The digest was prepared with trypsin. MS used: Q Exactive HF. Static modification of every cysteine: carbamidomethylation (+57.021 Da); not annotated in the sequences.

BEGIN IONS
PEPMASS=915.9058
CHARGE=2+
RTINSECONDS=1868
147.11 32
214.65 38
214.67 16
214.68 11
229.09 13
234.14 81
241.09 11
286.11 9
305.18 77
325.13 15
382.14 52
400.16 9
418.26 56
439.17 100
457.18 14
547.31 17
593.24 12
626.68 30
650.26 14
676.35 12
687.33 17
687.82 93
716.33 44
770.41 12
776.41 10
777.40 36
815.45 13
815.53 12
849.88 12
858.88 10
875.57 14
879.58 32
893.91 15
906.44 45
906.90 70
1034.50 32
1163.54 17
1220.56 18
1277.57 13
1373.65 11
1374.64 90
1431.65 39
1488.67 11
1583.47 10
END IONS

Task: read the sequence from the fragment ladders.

Precursor m/z = 915.9058, charge = 2+, neutral mass = 1829.797 Da.

We read the y series from the C-terminus, starting from water plus a proton (19.018):
y1 147.11: +128.09 = K
y2 234.14: +87.03 = S
y3 305.18: +71.04 = A
y4 418.26: +113.08 = L/I
y5 547.31: +129.05 = E
y6 676.35: +129.04 = perhaps E
y7 777.40: +101.05 = T
y8 906.44: +129.04 = E
y9 1034.50: +128.06 = Q
y10 1163.54: +129.04 = E
y11 1220.56: +57.02 = G
y12 1277.57: +57.01 = G
y13 1374.64: +97.07 = P
y14 1431.65: +57.01 = G
y15 1488.67: +57.02 = G
Last y -> MH+ (whole peptide): 342.13 = residues not identified by this step

In the b series, reading runs from the N-terminus and begins at a proton (1.007):
b(n) 229.09: +228.08 = perhaps M + P, or N + N (order unknown)
b(n) 286.11: +57.02 = G
b(n) 400.16: +114.05 = perhaps N, or G + G
b(n) 457.18: +57.02 = G

b 286.11 plus y 1488.67 differs from the neutral mass plus two protons by 57.03 = G

These steps get as far as [228.08 Da]GGGGPGGEQET[129.04 Da]ELASK, leaving the gaps open. I and L are not distinguished.

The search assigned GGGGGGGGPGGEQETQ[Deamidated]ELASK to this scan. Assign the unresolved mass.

- GGGG: calculated 228.086, observed 228.08
- Q[Deamidated]: calculated 129.043, observed 129.04
Whole peptide: calculated 1829.803 Da, measured 1829.797.

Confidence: 99%
Fragment matches:
| m/z | ion |
|---|---|
| 147.11 | y1 |
| 229.09 | b4 |
| 234.14 | y2 |
| 286.11 | b5 |
| 305.18 | y3 |
| 325.13 | b6-H2O |
| 382.14 | b7-H2O |
| 400.16 | b7 |
| 418.26 | y4 |
| 439.17 | b8-H2O |
| 457.18 | b8 |
| 547.31 | y5 |
| 593.24 | b10-H2O |
| 650.26 | b11-H2O |
| 676.35 | y6 |
| 687.82 | y13++ |
| 716.33 | y14++ |
| 777.40 | y7 |
| 849.88 | y19-H2O++ |
| 858.88 | y19++ |
| 906.44 | y8 |
| 906.90 | prec-H2O++ |
| 1034.50 | y9 |
| 1163.54 | y10 |
| 1220.56 | y11 |
| 1277.57 | y12 |
| 1374.64 | y13 |
| 1431.65 | y14 |
| 1488.67 | y15 |